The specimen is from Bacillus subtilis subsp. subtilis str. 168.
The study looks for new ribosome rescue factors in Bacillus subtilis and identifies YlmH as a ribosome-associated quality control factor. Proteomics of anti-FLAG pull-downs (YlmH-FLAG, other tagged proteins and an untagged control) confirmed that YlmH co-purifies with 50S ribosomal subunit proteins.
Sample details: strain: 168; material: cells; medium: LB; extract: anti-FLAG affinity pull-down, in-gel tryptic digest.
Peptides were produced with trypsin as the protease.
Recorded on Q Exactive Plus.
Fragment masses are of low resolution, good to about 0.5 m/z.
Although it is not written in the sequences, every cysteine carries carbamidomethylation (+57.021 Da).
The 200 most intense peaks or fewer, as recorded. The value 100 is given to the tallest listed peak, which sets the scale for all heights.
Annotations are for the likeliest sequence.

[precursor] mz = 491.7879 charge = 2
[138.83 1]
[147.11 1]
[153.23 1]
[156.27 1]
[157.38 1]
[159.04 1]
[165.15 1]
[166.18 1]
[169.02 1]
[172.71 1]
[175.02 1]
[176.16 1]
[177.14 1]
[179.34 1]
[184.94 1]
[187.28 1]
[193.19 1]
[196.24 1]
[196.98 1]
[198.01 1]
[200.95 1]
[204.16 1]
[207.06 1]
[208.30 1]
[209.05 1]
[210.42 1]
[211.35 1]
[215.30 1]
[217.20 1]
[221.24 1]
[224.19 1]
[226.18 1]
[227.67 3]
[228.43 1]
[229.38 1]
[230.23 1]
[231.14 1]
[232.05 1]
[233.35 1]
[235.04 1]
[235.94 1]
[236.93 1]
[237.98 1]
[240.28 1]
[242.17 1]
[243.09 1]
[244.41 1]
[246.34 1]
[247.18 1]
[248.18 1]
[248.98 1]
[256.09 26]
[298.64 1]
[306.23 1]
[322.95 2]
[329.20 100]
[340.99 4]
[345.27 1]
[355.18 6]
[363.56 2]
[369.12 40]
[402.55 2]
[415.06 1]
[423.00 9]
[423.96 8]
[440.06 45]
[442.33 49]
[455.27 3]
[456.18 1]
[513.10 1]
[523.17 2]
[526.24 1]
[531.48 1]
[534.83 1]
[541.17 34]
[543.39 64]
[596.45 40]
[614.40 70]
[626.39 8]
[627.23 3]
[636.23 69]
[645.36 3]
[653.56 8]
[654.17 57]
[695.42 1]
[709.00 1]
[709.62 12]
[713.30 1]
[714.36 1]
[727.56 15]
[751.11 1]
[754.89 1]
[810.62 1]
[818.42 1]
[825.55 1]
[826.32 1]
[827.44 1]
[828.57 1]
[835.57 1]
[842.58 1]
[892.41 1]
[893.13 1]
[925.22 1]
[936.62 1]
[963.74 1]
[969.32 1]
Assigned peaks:
y3: 329.20
y4: 442.33
y5: 543.39
y6: 614.40
y7: 727.56
b3: 256.09
b4: 369.12
b5: 440.06
b6: 541.17
b7: 654.17
y7-H2O: 709.62
y7-H2O 2+: 355.18
b6-H2O: 523.17
a7: 626.39
Proposed peptide: (fo)-GGLIATLPGR (prob. 90%)
Modifications: formylation on the N-terminus
Calculated monoisotopic mass: 981.5607 Da
Precursor mass error: +0.5 ppm
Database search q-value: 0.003
Organism: Bacillus subtilis
Order not fixed by the main ion series: G1-L3, P8-R10